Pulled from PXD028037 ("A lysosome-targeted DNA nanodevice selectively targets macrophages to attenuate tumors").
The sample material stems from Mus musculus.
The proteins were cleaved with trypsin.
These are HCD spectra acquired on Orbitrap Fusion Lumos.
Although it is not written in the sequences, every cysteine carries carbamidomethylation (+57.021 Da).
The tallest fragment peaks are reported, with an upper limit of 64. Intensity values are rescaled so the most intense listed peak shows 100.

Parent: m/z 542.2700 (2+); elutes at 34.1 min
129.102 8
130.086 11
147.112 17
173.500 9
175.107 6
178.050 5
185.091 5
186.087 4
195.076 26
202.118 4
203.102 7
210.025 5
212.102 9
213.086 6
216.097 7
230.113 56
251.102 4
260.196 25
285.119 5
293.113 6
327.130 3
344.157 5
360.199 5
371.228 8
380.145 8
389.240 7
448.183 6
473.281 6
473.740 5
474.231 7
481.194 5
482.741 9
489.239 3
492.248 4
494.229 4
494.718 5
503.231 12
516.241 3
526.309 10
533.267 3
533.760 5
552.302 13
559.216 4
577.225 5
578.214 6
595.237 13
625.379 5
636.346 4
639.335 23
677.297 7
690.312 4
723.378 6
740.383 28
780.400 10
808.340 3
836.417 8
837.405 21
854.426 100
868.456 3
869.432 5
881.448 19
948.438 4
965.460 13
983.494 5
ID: TQNTSYEIK [99%]
PTMs: none; Elemental formula: C46H74N12O18; Theoretical neutral mass: 1082.5244 Da; Error: +1.0 ppm; Intensity explained: 63%; Bonds covered: 7 of 8; Order taken from the database: T1-Q2
Fragment assignments: y1 147.112 | y2 260.196 | y3 389.240 | y4 552.302 | y5 639.335 | y6 740.383 | y7 854.426 | b2 230.113 | b3 344.157 | y1-H2O 129.102 | y1-NH3 130.086 | y3-H2O 371.228 | y7-H2O 836.417 | y7-NH3 837.405 | y8-NH3 965.460 | y8-H2O++ 482.741 | b2-H2O 212.102 | b2-NH3 213.086 | b3-NH3 327.130 | a2 202.118 | precursor-H2O++ 533.267 | precursor-NH3++ 533.760 | NT internal 216.097 | SY internal 251.102 | YE internal 293.113 | SYE internal 380.145 | TSYE internal 481.194
Probably co-isolated: TTTGSYIANR/2 at m/z 542.28, with b2 203.102 | y3 360.199 | y4 473.281 | y5 636.346 | y6 723.378 | y7 780.400 | y8 881.448